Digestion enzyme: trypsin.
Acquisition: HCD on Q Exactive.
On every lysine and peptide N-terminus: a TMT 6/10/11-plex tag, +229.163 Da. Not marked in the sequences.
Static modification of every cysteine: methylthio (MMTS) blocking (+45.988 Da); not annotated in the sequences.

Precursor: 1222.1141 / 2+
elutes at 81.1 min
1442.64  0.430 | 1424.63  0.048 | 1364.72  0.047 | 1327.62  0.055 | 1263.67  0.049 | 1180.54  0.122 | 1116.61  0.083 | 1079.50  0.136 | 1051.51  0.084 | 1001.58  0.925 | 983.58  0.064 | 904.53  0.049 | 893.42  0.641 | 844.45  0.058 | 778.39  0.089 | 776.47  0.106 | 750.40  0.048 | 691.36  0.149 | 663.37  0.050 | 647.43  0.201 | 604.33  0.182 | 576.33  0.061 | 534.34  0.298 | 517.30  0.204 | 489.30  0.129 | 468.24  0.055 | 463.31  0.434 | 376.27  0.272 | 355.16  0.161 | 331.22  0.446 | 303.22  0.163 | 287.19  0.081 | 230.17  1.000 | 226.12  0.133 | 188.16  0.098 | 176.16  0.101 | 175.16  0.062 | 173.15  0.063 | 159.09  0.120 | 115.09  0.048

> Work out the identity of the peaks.
ion	m/z
immonium W	159.09
int. PQ	226.12
whole tag	230.17
a1	303.22
b1	331.22
int. PQE	355.16
y1	376.27
y2	463.31
int. PQEL	468.24
a2	489.30
b2	517.30
y3	534.34
a3	576.33
b3	604.33
y4	647.43
a4	663.37
b4	691.36
a5	750.40
y5	776.47
b5	778.39
b6	893.42
y6	904.53
y7-H2O	983.58
y7	1001.58
a7	1051.51
b7	1079.50
y8	1116.61
b8	1180.54
y9	1263.67
b9	1327.62
y10	1364.72
b10-H2O	1424.63
b10	1442.64

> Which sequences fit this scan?
TWSSSDWTFDPQELASK
Conf.: 99%

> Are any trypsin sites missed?
None.

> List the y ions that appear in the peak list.
y1, y2, y3, y4, y5, y6, y7, y8, y9 and y10.

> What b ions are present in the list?
b1, b2, b3, b4, b5, b6, b7, b8, b9 and b10.

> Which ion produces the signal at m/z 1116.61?
Assignment for m/z 1116.61: y8, i.e. the last 8 residues (DPQELASK), charge 1+.